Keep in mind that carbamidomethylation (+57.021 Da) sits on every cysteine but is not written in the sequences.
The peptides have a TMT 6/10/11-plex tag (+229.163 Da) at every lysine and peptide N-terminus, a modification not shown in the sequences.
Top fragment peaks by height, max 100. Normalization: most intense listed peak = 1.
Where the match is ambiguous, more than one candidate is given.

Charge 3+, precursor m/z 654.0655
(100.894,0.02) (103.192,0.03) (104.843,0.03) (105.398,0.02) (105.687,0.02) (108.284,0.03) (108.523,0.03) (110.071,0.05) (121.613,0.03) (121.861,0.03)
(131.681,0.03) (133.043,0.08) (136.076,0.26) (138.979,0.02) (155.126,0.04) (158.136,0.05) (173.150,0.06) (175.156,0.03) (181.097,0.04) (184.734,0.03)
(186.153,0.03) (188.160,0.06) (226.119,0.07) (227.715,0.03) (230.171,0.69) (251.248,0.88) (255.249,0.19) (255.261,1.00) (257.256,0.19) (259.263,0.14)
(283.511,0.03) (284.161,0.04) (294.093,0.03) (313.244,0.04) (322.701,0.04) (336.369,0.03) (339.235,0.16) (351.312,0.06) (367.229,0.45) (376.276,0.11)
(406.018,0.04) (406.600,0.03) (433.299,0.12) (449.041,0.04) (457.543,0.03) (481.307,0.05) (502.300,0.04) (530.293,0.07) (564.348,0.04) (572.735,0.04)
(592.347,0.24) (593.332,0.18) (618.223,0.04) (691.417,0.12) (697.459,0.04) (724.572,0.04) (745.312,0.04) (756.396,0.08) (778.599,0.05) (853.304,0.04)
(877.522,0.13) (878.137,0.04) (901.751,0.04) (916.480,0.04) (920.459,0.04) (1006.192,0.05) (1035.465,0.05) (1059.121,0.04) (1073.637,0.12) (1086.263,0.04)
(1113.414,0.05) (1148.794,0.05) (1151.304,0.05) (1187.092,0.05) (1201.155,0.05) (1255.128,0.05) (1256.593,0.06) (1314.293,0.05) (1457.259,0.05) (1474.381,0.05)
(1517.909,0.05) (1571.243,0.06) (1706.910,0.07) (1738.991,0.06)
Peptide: HYKPVSVVSEK
Confidence in the match: 98%
Mods: only the fixed ones
Error: -0.8 ppm
Cleavages seen: 7 of 10
Protein: Actin-modulator (MGAL_10B082711, A0A8B6HGI4)
Order taken from the database: P4-V5, S6-V7, S9-E10
Peak annotations: 110.071 [H immonium] | 136.076 [Y immonium] | 230.171 [cleaved tag] | 284.161 [internal-PVS] | 339.235 [a(1)] | 367.229 [b(1)] | 376.276 [y(1)] | 502.300 [a(2)] | 530.293 [b(2)] | 592.347 [y(3)] | 691.417 [y(4)] | 877.522 [y(6)] | 1073.637 [y(8)]

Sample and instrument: Sample origin: Mytilus galloprovincialis. Recorded for this sample: run type: fraction series; material: hemocytes; tmt mix: 5 control and 5 Vibrio splendidus infected pools; fraction: high pH fraction 7. Proteins were subjected to digestion with trypsin. The data come from LTQ Orbitrap Elite.